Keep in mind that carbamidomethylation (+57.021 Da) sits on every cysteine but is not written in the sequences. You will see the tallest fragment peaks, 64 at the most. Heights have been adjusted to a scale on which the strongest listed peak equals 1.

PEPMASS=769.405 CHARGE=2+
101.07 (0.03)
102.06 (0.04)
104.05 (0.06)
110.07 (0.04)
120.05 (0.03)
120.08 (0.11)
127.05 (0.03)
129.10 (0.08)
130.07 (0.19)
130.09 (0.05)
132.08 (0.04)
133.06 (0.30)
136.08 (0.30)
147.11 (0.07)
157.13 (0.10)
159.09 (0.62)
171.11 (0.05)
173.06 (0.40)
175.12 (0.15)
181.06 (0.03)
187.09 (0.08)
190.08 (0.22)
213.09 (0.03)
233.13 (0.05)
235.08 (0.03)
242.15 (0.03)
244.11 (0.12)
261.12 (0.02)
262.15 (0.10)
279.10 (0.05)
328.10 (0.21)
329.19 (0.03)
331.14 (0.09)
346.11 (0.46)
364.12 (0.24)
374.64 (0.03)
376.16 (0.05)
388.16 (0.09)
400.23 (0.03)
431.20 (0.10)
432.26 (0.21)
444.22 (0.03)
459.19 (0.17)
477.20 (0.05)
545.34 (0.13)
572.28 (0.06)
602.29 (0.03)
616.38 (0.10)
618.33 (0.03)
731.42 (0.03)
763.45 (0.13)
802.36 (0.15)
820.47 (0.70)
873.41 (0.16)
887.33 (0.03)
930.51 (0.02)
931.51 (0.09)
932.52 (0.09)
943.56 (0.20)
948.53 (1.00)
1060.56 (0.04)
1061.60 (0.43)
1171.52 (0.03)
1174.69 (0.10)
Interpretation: ESM[+15.9949]LLQGFALGLSR
Reliability: 99%
Alternatives: none close
Formula: C67H112N18O21S
Monoisotopic mass: 1536.7970 Da
Intensity explained: 51%
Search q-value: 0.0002
Neutral mass: 1536.795 Da
Marked peaks:
101.07 (0.03) immonium Q
102.06 (0.04) a1
104.05 (0.06) immonium M
110.07 (0.04) unassigned
120.05 (0.03) unassigned
120.08 (0.11) immonium F
127.05 (0.03) unassigned
129.10 (0.08) unassigned
130.07 (0.19) unassigned
130.09 (0.05) unassigned
132.08 (0.04) unassigned
133.06 (0.30) unassigned
136.08 (0.30) unassigned
147.11 (0.07) unassigned
157.13 (0.10) unassigned
159.09 (0.62) unassigned
171.11 (0.05) LG internal
173.06 (0.40) unassigned
175.12 (0.15) y1
181.06 (0.03) unassigned
187.09 (0.08) unassigned
190.08 (0.22) unassigned
213.09 (0.03) unassigned
233.13 (0.05) unassigned
235.08 (0.03) SM[+15.9949] internal
242.15 (0.03) LQ internal
244.11 (0.12) unassigned
261.12 (0.02) unassigned
262.15 (0.10) y2
279.10 (0.05) unassigned
328.10 (0.21) unassigned
329.19 (0.03) unassigned
331.14 (0.09) unassigned
346.11 (0.46) b3-H2O
364.12 (0.24) b3
374.64 (0.03) unassigned
376.16 (0.05) unassigned
388.16 (0.09) unassigned
400.23 (0.03) unassigned
431.20 (0.10) unassigned
432.26 (0.21) y4
444.22 (0.03) unassigned
459.19 (0.17) b4-H2O
477.20 (0.05) b4
545.34 (0.13) y5
572.28 (0.06) b5-H2O
602.29 (0.03) unassigned
616.38 (0.10) y6
618.33 (0.03) unassigned
731.42 (0.03) unassigned
763.45 (0.13) y7
802.36 (0.15) unassigned
820.47 (0.70) y8
873.41 (0.16) unassigned
887.33 (0.03) unassigned
930.51 (0.02) y9-H2O
931.51 (0.09) y9-NH3
932.52 (0.09) unassigned
943.56 (0.20) unassigned
948.53 (1.00) y9
1060.56 (0.04) unassigned
1061.60 (0.43) y10
1171.52 (0.03) unassigned
1174.69 (0.10) y11

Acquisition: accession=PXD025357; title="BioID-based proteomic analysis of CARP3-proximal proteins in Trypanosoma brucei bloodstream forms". Sample species: Trypanosoma brucei. The study asks which proteins lie close to the flagellar tip protein CARP3, which is needed for social motility and tsetse fly salivary gland colonization in Trypanosoma brucei. Recorded for this sample: material: cells; time: bloodstream form. Digestion was done with trypsin. The mass spectrometer was Q Exactive. Fragment peaks have been charge-reduced to 1+ wherever their charge could be determined.